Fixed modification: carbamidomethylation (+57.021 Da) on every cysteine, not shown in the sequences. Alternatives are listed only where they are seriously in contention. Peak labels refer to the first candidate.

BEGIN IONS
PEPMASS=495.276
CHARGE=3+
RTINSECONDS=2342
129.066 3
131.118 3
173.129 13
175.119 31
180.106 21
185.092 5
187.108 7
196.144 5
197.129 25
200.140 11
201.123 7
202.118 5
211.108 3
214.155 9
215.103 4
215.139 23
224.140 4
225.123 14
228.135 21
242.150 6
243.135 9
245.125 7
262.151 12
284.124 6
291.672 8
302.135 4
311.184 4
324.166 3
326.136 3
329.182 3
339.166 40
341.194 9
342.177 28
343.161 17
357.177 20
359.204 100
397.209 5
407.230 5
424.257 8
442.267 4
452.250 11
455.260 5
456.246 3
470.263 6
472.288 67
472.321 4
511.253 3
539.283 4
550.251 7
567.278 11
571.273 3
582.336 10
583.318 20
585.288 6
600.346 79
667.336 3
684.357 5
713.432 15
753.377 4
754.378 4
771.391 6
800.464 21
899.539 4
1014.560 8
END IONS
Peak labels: 359.204: y3 | 600.346: y5 | 472.288: y4 | 339.166: b3-18 | 175.119: y1 | 342.177: y3-17 | 215.139: a2 | 180.106: y3^2+ | 800.464: y7 | 228.135: y4-17^2+ | 583.318: y5-17 | 357.177: b3 | 343.161: internal NLD | 713.432: y6 | 225.123: b2-18 | 173.129: internal SI-28 | 262.151: y2 | 567.278: b5-18 | 452.250: b4-18 | 582.336: y5-18 | 243.135: b2 | 214.155: internal IQ-28 | 341.194: y3-18 | 291.672: y5-18^2+ | 1014.560: y9 | 201.123: internal SI | 187.108: internal VS | 245.125: y2-17 | 585.288: b5 | 771.391: b7 | 242.150: internal IQ | 470.263: b4 | 284.124: internal DVS-18 | 185.092: internal PS | 455.260: y4-17 | 684.357: b6 | 442.267: a4 | 302.135: internal DVS | 753.377: b7-18 | 215.103: internal DV | 899.539: y8 | 329.182: a3 | 667.336: b6-17 | 456.246: internal LNLD
Top candidate: ELNLDVSIQLPSR
Confidence: tentative
Runners-up: ELNLDVSLQLPSR - tentative
The sequence fits with Ile and with Leu.
Neutral mass: 1482.806 Da

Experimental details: Protease for the digest: trypsin. Data were collected on Q Exactive.